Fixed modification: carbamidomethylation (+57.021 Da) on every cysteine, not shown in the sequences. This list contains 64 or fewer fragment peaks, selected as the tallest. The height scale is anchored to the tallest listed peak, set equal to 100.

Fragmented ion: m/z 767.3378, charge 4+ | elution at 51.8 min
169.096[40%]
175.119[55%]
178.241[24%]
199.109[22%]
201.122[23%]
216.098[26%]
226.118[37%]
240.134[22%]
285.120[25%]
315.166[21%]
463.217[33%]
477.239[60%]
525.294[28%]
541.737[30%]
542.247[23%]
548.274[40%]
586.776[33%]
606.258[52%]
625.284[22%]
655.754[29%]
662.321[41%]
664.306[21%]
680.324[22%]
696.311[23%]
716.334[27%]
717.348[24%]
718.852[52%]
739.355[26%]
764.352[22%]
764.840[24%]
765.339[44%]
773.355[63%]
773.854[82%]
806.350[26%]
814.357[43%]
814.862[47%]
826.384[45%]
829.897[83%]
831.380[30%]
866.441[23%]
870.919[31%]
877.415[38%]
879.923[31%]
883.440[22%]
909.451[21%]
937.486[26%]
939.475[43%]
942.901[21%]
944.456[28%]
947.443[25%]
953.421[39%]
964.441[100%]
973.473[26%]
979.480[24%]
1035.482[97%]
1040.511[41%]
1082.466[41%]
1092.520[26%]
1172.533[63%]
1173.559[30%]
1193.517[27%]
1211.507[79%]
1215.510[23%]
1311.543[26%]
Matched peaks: y10 at 964.441 | y11 at 1035.482 | y17++ at 829.897 | y16++ 13C at 773.854 | b13-H3PO4 at 1211.507 | y16++ at 773.355 | y12 at 1172.533 | y5 at 477.239 | y1 at 175.119 | b7-NH3 at 606.258 | y16-NH3++ 13C at 765.339 | b12-H3PO4 at 1082.466 | y7 at 662.321 | y6 at 548.274 | b11-H3PO4 at 953.421 | y9 at 877.415 | y12++ at 586.776 | y18-NH3++ at 870.919 | b12-H3PO4++ at 541.737 | y24-H3PO4++ at 1173.559 | y15++ at 716.334 | TN internal at 216.098 | b10-H3PO4 at 806.350 | y16-NH3++ at 764.840 | b8 at 680.324 | y16-H2O++ at 764.352 | y14-NH3++ at 664.306 | b4 at 315.166
First choice: VGGTNHGGGS(+79.97)FEEVLNSTAHASSQNASAGSR
P(correct): 0.80
Not ruled out: VGGT(+79.97)NHGGGSFEEVLNSTAHASSQNASAGSR (0.15)
Same sequence; the site is what is uncertain.
Source protein: Tumor protein D53 (Tpd52l1, O54818)
Location: 165-195
Measured neutral mass: 3065.322 Da

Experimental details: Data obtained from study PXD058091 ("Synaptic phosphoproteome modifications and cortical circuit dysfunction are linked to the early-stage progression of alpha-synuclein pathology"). The biological source of the sample is Mus musculus. Sample details: strain: C57; material: sensorimotor cortex homogenate; treatment: alpha-synuclein preformed fibrils; time: 3 months post-injection; extract: phosphopeptide enrichment (PolyMAC). Digest: trypsin. Fragmentation by HCD; spectra measured on Orbitrap Fusion Lumos.